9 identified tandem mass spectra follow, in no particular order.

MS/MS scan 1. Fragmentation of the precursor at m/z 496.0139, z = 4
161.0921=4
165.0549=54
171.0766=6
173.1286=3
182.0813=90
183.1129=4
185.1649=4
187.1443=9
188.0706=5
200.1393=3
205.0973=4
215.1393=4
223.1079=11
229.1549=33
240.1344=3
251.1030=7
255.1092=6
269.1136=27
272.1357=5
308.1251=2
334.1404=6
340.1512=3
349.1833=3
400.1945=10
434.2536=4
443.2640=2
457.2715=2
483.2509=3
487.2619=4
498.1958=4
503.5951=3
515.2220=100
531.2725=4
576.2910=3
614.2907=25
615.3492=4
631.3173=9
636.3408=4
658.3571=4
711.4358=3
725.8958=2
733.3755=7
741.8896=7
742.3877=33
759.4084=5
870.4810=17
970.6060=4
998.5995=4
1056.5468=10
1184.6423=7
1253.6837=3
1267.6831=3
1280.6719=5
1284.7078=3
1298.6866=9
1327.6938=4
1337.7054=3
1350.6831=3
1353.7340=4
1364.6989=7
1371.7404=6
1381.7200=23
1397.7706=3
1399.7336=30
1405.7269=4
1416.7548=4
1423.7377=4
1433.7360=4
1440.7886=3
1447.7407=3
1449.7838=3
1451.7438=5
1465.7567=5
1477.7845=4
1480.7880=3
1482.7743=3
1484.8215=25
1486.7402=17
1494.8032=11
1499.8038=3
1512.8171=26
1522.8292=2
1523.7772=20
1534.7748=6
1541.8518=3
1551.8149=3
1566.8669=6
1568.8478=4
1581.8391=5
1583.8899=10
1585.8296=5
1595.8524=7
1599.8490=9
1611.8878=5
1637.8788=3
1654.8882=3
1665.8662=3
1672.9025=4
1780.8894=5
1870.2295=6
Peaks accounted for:
* 182.0813 = y1
* 269.1136 = y2
* 1581.8391 = y14
* 272.1357 = b2
* 400.1945 = b3
* 515.2220 = b4
* 614.2907 = b5
* 742.3877 = b6
* 870.4810 = b7
* 1056.5468 = b9
* 1184.6423 = b10
* 1298.6866 = b11
* 1399.7336 = b12
* 1512.8171 = b13
* 1611.8878 = b14
* 251.1030 = y2-H2O
* 255.1092 = b2-NH3
* 498.1958 = b4-NH3
* 1280.6719 = b11-H2O
* 1381.7200 = b12-H2O
* 1494.8032 = b13-H2O
* 1371.7404 = a12
* 1484.8215 = a13
* 1583.8899 = a14
* 187.1443 = internal-TI-CO
* 215.1393 = internal-TI
* 443.2640 = internal-KKGE
Sequences that fit:
1. DRQDVKKGEKNTIVTSY (0.99)
Formula: C84H141N25O30
Matched intensity: 55%
Bonds covered: 14 of 16
Source protein: Probable aconitate hydratase, mitochondrial (aco-2, P34455)
Position in protein: 453-469

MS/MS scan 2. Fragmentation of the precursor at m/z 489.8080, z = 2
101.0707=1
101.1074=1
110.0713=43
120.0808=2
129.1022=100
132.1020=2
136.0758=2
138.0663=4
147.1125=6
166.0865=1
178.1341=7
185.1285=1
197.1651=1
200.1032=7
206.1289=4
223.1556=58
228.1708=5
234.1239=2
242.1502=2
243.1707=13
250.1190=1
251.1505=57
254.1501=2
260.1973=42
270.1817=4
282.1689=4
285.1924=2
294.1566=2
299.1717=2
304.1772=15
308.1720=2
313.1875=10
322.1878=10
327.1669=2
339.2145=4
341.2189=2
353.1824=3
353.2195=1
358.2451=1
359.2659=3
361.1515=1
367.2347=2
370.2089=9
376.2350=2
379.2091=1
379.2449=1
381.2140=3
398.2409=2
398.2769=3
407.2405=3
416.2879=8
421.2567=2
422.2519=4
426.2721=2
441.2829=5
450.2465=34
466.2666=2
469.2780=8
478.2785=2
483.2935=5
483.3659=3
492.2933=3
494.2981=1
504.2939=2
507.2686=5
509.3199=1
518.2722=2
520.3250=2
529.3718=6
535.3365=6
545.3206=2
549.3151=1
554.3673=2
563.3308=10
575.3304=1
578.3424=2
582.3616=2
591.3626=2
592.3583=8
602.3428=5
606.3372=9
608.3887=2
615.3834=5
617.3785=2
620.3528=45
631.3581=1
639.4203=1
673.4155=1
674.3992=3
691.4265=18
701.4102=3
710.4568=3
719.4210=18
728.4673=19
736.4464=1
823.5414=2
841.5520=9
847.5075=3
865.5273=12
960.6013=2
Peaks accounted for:
* 132.1020 = y1
* 260.1973 = y2
* 359.2659 = y3
* 416.2879 = y4
* 529.3718 = y5
* 728.4673 = y7
* 841.5520 = y8
* 251.1505 = b2
* 322.1878 = b3
* 450.2465 = b4
* 563.3308 = b5
* 282.1689 = b5^2
* 620.3528 = b6
* 719.4210 = b7
* 243.1707 = y2-NH3
* 398.2769 = y4-H2O
* 304.1772 = b3-H2O
* 545.3206 = b5-H2O
* 602.3428 = b6-H2O
* 701.4102 = b7-H2O
* 223.1556 = a2
* 422.2519 = a4
* 535.3365 = a5
* 592.3583 = a6
* 691.4265 = a7
* 185.1285 = internal-LA
* 200.1032 = internal-AQ
* 228.1708 = internal-VK
* 242.1502 = internal-QL
* 270.1817 = internal-LGV
* 285.1924 = internal-GVK
* 299.1717 = internal-QLG
* 313.1875 = internal-LAQ
* 370.2089 = internal-AQLG
* 398.2409 = internal-QLGV
* 426.2721 = internal-LAQL
* 101.0707 = imm. Q
* 101.1074 = imm. K
* 110.0713 = imm. H
Sequences that fit:
1. HLAQLGVKL (0.99)
Formula: C45H79N13O11
Matched intensity: 65%
Bonds covered: 8 of 8
Source protein: Adenosylhomocysteinase (ahcy-1, P27604)
Position in protein: 403-411

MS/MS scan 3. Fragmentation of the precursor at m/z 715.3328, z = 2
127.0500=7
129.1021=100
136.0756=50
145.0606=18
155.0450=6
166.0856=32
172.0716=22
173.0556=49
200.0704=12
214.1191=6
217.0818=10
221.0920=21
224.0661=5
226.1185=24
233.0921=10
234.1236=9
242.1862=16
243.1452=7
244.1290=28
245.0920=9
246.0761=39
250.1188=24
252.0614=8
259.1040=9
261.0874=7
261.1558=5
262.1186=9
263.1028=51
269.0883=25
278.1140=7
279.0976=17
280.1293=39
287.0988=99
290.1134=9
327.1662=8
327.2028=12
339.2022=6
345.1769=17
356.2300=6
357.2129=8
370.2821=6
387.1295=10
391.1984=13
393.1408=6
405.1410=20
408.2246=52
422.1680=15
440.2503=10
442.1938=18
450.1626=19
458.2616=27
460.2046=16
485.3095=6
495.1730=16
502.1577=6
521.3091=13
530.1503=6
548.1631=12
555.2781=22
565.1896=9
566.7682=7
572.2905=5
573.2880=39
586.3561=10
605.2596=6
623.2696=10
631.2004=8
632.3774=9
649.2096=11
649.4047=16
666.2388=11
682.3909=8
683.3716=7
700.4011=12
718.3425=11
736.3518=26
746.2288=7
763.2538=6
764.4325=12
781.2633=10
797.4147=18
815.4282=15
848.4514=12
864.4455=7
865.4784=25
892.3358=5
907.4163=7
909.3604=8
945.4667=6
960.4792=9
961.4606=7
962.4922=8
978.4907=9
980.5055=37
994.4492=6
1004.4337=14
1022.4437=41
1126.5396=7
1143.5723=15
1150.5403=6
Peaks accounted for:
* 166.0856 = y1
* 280.1293 = y2
* 408.2246 = y3
* 521.3091 = y4
* 649.4047 = y5
* 764.4325 = y6
* 865.4784 = y7
* 980.5055 = y8
* 1143.5723 = y9
* 572.2905 = y9^2
* 173.0556 = b2
* 287.0988 = b3
* 450.1626 = b4
* 565.1896 = b5
* 666.2388 = b6
* 781.2633 = b7
* 909.3604 = b8
* 1022.4437 = b9
* 1150.5403 = b10
* 262.1186 = y2-H2O
* 263.1028 = y2-NH3
* 391.1984 = y3-NH3
* 632.3774 = y5-NH3
* 848.4514 = y7-NH3
* 962.4922 = y8-H2O
* 1126.5396 = y9-NH3
* 155.0450 = b2-H2O
* 269.0883 = b3-H2O
* 548.1631 = b5-NH3
* 649.2096 = b6-NH3
* 763.2538 = b7-H2O
* 892.3358 = b8-NH3
* 1004.4337 = b9-H2O
* 566.7682 = b10-H2O^2
* 145.0606 = a2
* 259.1040 = a3
* 422.1680 = a4
* 994.4492 = a9
* 172.0716 = internal-GN
* 217.0818 = internal-DT
* 242.1862 = internal-KI
* 243.1452 = internal-KN
* 244.1290 = internal-DK
* 250.1188 = internal-NY-CO
* 278.1140 = internal-NY
* 279.0976 = internal-YD
* 327.1662 = internal-TDK-H2O
* 345.1769 = internal-TDK
* 356.2300 = internal-IKN
* 357.2129 = internal-DKI
* 370.2821 = internal-KIK
* 393.1408 = internal-NYD
* 458.2616 = internal-TDKI
* 460.2046 = internal-DTDK
* 485.3095 = internal-DKIK
* 495.1730 = internal-YDTD
* 136.0756 = imm. Y
Sequences that fit:
1. DGNYDTDKIKNF (0.99)
Formula: C62H92N16O23
Matched intensity: 63%
Bonds covered: 10 of 11
Source protein: Protein disulfide-isomerase (pdi-3, G5ED07)
Position in protein: 216-227

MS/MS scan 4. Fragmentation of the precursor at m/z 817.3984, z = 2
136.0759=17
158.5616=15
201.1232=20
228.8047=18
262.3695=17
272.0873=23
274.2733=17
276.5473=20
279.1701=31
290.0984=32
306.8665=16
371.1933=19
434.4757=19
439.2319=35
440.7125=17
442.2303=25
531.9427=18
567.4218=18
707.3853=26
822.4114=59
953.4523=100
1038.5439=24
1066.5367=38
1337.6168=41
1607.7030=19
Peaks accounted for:
* 279.1701 = y2
* 707.3853 = b7
* 822.4114 = b8
* 953.4523 = b9
* 1066.5367 = b10
* 1337.6168 = b13-H2O
* 1038.5439 = a10
* 201.1232 = internal-IS
* 272.0873 = internal-SDS-H2O
* 290.0984 = internal-SDS
Sequences that fit:
1. LGLQSHADMISDSLF (0.90)
Formula: C71H112N18O24S
Matched intensity: 58%
Bonds covered: 5 of 14
Source protein: Isocitrate dehydrogenase [NAD] subunit, mitochondrial (idhg-1, Q20049)
Position in protein: 341-355

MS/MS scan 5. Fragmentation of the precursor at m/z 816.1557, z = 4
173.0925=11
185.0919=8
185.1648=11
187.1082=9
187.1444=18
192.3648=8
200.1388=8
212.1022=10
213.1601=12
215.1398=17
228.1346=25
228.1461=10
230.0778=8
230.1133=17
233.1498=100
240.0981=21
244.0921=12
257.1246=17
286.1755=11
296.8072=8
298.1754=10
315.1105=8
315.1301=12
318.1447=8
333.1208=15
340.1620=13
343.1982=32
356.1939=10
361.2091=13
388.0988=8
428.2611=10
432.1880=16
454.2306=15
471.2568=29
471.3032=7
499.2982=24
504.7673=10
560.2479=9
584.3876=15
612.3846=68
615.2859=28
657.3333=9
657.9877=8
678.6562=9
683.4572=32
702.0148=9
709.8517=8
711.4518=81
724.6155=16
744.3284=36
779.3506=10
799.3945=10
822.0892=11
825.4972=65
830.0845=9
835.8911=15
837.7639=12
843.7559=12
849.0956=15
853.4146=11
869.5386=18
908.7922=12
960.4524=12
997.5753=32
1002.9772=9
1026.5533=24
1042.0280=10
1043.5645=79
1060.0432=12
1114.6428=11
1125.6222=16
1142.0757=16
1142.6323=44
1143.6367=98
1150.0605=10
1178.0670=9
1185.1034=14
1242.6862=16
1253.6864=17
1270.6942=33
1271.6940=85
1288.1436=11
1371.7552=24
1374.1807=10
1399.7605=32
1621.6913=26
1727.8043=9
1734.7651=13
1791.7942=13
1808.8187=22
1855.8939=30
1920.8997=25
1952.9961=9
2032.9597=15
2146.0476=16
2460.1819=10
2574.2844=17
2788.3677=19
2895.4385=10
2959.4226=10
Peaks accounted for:
* 233.1498 = y2
* 361.2091 = y4
* 615.2859 = b6
* 744.3284 = b7
* 1621.6913 = b14
* 1734.7651 = b15
* 1791.7942 = b16
* 960.4524 = b17^2
* 2032.9597 = b18
* 2146.0476 = b19
* 2460.1819 = b22
* 215.1398 = y2-H2O
* 286.1755 = y3-H2O
* 343.1982 = y4-H2O
* 2959.4226 = y28-H2O
* 1727.8043 = b16-CH4SO
* 1855.8939 = b17-CH4SO
Sequences that fit:
1. RQSGGEEM(ox)SETEQRIGKIIAENLVDNGATL (0.90)
Formula: C133H225N41O52S
Matched intensity: 20%
Bonds covered: 11 of 29
Source protein: Acetyl-CoA hydrolase (CELE_ZK1320.9, Q09657)
Position in protein: 219-248

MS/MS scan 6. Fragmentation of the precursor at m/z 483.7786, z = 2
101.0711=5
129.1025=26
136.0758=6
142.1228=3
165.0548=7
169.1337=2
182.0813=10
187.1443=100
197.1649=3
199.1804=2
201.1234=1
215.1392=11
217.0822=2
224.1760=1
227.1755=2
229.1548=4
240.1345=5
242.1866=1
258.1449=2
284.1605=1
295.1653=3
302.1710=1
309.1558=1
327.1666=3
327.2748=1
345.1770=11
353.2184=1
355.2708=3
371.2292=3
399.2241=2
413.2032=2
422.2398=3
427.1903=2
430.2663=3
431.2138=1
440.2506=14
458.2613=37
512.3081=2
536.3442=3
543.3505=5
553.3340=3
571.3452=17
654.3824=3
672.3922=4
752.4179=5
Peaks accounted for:
* 182.0813 = y1
* 295.1653 = y2
* 536.3442 = y4
* 752.4179 = y6
* 215.1392 = b2
* 302.1710 = b3
* 431.2138 = b4
* 672.3922 = b6
* 284.1605 = b3-H2O
* 413.2032 = b4-H2O
* 654.3824 = b6-H2O
* 187.1443 = a2
* 199.1804 = internal-IL-CO
* 201.1234 = internal-LS
* 217.0822 = internal-SE
* 227.1755 = internal-IL
* 240.1345 = internal-EK-H2O
* 242.1866 = internal-KI
* 258.1449 = internal-EK
* 327.1666 = internal-SEK-H2O
* 345.1770 = internal-SEK
* 353.2184 = internal-EKI-H2O
* 355.2708 = internal-KIL
* 371.2292 = internal-EKI
* 458.2613 = internal-LSEK
* 136.0758 = imm. Y
Sequences that fit:
1. TLSEKILY (0.98)
Formula: C45H75N9O14
Matched intensity: 69%
Bonds covered: 5 of 7
Source protein: Probable aconitate hydratase, mitochondrial (aco-2, P34455)
Position in protein: 61-68

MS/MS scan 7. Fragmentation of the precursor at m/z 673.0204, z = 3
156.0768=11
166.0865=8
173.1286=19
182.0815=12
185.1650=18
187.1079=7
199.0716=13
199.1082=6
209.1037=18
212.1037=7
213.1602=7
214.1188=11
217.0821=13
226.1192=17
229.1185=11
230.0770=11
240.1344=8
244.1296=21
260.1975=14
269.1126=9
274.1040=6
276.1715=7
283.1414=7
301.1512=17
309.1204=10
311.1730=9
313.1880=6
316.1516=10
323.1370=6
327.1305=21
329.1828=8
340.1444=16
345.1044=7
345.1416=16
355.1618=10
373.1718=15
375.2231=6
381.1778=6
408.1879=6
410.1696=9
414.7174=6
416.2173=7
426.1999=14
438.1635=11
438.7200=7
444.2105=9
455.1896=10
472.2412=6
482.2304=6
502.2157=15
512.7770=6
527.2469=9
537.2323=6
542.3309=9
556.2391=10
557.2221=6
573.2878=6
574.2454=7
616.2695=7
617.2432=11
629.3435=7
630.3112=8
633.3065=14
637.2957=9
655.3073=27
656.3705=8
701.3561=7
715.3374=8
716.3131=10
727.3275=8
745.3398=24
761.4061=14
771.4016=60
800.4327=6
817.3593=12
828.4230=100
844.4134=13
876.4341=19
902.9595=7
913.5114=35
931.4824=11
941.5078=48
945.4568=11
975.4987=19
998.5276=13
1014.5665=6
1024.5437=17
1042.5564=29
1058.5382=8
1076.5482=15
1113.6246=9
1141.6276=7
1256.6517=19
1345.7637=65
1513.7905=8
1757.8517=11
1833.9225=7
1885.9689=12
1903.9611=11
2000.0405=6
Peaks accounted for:
* 260.1975 = y2
* 375.2231 = y3
* 633.3065 = y5
* 761.4061 = y6
* 876.4341 = y7
* 438.7200 = y7^2
* 975.4987 = y8
* 1076.5482 = y9
* 902.9595 = y16^2
* 1903.9611 = y17
* 213.1602 = b2
* 656.3705 = b6
* 771.4016 = b7
* 828.4230 = b8
* 414.7174 = b8^2
* 941.5078 = b9
* 1042.5564 = b10
* 1141.6276 = b11
* 1256.6517 = b12
* 1513.7905 = b14
* 1757.8517 = b16
* 1885.9689 = b17
* 1058.5382 = y9-H2O
* 1024.5437 = b10-H2O
* 512.7770 = b10-H2O^2
* 185.1650 = a2
* 800.4327 = a8
* 913.5114 = a9
* 1014.5665 = a10
* 1113.6246 = a11
* 274.1040 = internal-SAD
* 316.1516 = internal-TVD
* 355.1618 = internal-DKE-H2O
* 373.1718 = internal-DKE
* 472.2412 = internal-VDKE
* 502.2157 = internal-DKEE
Sequences that fit:
1. IVERSADGLTVDKEEDKL (0.99)
Formula: C85H145N23O33
Matched intensity: 45%
Bonds covered: 14 of 17
Source protein: Short/branched chain specific acyl-CoA dehydrogenase, mitochondrial (acdh-1, H2KZG6)
Position in protein: 227-244

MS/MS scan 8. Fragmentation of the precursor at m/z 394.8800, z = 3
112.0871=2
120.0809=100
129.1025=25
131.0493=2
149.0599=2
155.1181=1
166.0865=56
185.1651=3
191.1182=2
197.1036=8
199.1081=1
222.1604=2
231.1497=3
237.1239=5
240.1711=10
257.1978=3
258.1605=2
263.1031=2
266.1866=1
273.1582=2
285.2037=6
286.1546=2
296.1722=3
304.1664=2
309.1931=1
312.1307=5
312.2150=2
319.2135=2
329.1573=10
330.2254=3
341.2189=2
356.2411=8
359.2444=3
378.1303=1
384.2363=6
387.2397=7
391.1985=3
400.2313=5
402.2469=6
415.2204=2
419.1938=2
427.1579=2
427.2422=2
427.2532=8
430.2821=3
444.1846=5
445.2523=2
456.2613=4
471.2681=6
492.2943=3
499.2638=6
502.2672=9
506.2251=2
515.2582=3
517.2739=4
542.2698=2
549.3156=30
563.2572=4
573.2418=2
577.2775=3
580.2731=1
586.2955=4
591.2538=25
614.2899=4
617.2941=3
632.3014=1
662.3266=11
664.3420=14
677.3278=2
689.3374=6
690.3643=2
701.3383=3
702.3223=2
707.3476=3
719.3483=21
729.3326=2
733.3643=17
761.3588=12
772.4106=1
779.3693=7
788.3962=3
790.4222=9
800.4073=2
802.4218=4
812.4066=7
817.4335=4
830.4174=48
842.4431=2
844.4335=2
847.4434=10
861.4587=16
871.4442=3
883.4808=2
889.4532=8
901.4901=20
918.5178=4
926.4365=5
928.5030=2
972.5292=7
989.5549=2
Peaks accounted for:
* 166.0865 = y1
* 237.1239 = y2
* 492.2943 = y4
* 549.3156 = y5
* 664.3420 = y6
* 779.3693 = y7
* 926.4365 = y8
* 257.1978 = b2
* 129.1025 = b2^2
* 847.4434 = b7
* 761.3588 = y7-H2O
* 240.1711 = b2-NH3
* 387.2397 = b3-NH3
* 502.2672 = b4-NH3
* 617.2941 = b5-NH3
* 830.4174 = b7-NH3
* 415.2204 = b7-H2O^2
* 928.5030 = b8-H2O
* 263.1031 = internal-FD
* 329.1573 = internal-DGR
* 378.1303 = internal-FDD
* 384.2363 = internal-GRVA
* 391.1985 = internal-KFD
* 444.1846 = internal-DDGR
* 506.2251 = internal-KFDD
* 112.0871 = imm. R-NH3
* 120.0809 = imm. F
Sequences that fit:
1. KKFDDGRVAF (0.99)
Formula: C54H83N15O15
Matched intensity: 54%
Bonds covered: 8 of 9
Source protein: Protein disulfide-isomerase 2 (pdi-2, Q17770)
Position in protein: 203-212

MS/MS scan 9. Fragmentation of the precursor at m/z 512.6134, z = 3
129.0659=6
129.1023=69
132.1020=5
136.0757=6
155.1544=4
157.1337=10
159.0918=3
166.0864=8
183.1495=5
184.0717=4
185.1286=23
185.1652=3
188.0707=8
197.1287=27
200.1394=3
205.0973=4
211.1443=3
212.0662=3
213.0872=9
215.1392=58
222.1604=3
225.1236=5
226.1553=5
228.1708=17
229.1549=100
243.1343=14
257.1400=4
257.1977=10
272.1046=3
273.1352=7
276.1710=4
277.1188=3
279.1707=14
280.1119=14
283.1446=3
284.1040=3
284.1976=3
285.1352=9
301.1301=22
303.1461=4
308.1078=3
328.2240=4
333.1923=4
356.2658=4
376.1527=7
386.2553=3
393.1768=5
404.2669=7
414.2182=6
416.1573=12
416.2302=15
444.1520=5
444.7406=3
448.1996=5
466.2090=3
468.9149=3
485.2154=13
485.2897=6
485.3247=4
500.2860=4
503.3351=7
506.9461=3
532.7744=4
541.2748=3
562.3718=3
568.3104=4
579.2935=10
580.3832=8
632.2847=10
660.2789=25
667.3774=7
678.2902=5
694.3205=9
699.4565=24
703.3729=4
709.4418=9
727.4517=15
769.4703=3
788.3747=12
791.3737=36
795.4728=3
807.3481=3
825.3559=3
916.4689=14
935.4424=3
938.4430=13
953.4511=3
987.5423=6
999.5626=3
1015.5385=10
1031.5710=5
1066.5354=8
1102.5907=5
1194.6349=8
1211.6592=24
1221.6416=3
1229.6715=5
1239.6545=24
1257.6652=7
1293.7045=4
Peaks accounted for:
* 132.1020 = y1
* 279.1707 = y2
* 416.2302 = y3
* 579.2935 = y4
* 694.3205 = y5
* 791.3737 = y6
* 938.4430 = y7
* 1066.5354 = y8
* 1194.6349 = y9
* 1293.7045 = y10
* 243.1343 = b2
* 1257.6652 = b10
* 225.1236 = b2-H2O
* 580.3832 = b5-H2O
* 727.4517 = b6-H2O
* 1102.5907 = b9-H2O
* 1239.6545 = b10-H2O
* 215.1392 = a2
* 1229.6715 = a10
* 356.2658 = internal-VKK
* 376.1527 = internal-PDY
* 404.2669 = internal-KKF
* 416.1573 = internal-DYH
* 448.1996 = internal-YHF
* 503.3351 = internal-VKKF
* 660.2789 = internal-PDYHF
* 136.0757 = imm. Y
Sequences that fit:
1. EIVKKFPDYHFL (0.99)
Formula: C76H110N16O18
Matched intensity: 34%
Bonds covered: 10 of 11
Source protein: Putative UDP-glucuronosyltransferase ugt-47 (ugt-47, Q21706)
Position in protein: 322-333

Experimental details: Species of origin: Caenorhabditis elegans. Meiotic nuclei isolated from young adults; anti-HA immunoprecipitation of SYP-4::HA, SDS-PAGE, in-gel trypsin or chymotrypsin digestion; nanoLC C18 (HSS T3) coupled to Orbitrap Fusion Lumos, positive mode, data-dependent MS/MS; Mascot search with phospho (STY). Protease for the digest: chymotrypsin.